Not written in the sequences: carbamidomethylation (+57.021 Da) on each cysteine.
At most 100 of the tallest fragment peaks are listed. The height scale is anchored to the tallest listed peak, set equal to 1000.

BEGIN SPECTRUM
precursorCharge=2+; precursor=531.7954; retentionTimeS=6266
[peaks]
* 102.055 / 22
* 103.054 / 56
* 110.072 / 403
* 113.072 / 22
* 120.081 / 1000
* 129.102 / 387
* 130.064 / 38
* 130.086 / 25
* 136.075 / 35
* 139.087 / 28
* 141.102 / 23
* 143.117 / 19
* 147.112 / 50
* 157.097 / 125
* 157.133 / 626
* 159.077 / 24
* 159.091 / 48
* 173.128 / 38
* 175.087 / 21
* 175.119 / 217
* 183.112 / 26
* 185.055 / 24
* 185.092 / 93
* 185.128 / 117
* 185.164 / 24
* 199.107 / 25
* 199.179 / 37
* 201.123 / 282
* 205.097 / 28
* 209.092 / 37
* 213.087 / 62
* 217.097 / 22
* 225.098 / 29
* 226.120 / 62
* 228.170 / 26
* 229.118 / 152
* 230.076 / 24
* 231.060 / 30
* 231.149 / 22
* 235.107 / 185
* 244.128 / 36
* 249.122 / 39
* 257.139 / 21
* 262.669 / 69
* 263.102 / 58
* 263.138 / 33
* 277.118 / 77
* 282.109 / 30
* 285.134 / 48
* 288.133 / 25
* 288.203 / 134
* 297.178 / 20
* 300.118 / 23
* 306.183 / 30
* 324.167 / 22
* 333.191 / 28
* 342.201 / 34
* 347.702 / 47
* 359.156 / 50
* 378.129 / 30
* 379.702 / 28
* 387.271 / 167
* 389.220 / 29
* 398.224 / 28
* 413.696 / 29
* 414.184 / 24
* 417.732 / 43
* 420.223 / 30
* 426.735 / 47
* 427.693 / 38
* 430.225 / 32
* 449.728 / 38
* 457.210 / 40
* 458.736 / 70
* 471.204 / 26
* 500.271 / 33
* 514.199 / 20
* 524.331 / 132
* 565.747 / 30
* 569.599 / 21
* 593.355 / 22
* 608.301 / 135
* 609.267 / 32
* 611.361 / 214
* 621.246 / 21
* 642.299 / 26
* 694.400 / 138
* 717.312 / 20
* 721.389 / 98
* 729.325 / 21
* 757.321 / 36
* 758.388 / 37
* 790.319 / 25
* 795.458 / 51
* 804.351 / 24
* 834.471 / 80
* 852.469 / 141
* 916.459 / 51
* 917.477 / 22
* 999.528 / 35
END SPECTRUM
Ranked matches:
  DLLISTSWK (0.90)
Precursor error: +0.5 ppm; Explained intensity: 18%; Backbone bonds with an ion: 6 of 8; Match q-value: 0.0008; Species: Mus musculus; Measured neutral mass: 1061.576 Da; Residues the ladder does not order: D1-L2, S5-T6
Marked peaks: 129.10 (y1-18), 201.12 (a2), 229.12 (b2), 608.30 (y5), 721.39 (y6), 834.47 (y7), 147.11 (y1), 159.09 (immonium W), 342.20 (b3), 420.22 (y3), 333.19 (y2), 130.09 (y1-17)
Further peaks fit a co-eluting peptide: AISPDKDNFHFEVKDDFDFGTM[+15.9949]SHVIR, 6+, precursor 531.42. Ions: 175.12 (y1), 185.13 (b2), 288.20 (y2), 387.27 (y3), 524.33 (y4), 611.36 (y5), 916.46 (y8)

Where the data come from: Organism of origin: Mus musculus. Experimental condition: genotype: wild type; material: lung; extract: integral membrane fraction (carbonate-extracted); time: adult. Peptides were generated by digestion with trypsin.